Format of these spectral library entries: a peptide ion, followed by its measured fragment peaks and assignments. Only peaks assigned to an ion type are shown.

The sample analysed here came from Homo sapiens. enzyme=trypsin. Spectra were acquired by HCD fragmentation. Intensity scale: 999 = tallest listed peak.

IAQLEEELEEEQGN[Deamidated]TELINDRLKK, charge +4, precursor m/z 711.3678
101.071 428 immonium Q
102.055 999 immonium E
129.102 556 y1-18
130.086 198 y1-17
147.113 293 y1
157.133 151 a2
185.128 283 b2
313.186 470 b3
328.112 111 internal-N[Deamidated]TE-18
346.124 118 internal-N[Deamidated]TE
354.165 208 internal-LEE-18
370.123 134 internal-EEE-18
372.176 245 internal-LEE
388.135 143 internal-EEE
501.220 135 internal-LEEE
544.393 254 y4
555.320 125 b5
564.839 129 y9(2+)
615.365 454 y10(2+)
672.877 215 y11(2+)
684.367 148 b6
692.874 170 y12-17(2+)
701.392 601 y12(2+)
756.420 231 y13-18(2+)
756.906 482 y13-17(2+)
765.422 122 y13(2+)
765.919 142 y13(2+) M+1
773.463 503 y6
796.379 124 b7-17
813.405 428 b7
820.930 127 y14-18(2+)
821.432 163 y14-17(2+)
829.942 111 y14(2+)
885.947 123 y15-17(2+)
886.559 286 y7
894.461 180 y15(2+)
926.484 153 b8
950.473 114 y16-17(2+)
999.635 221 y8
1229.724 228 y10
Reliability: near certain, 99%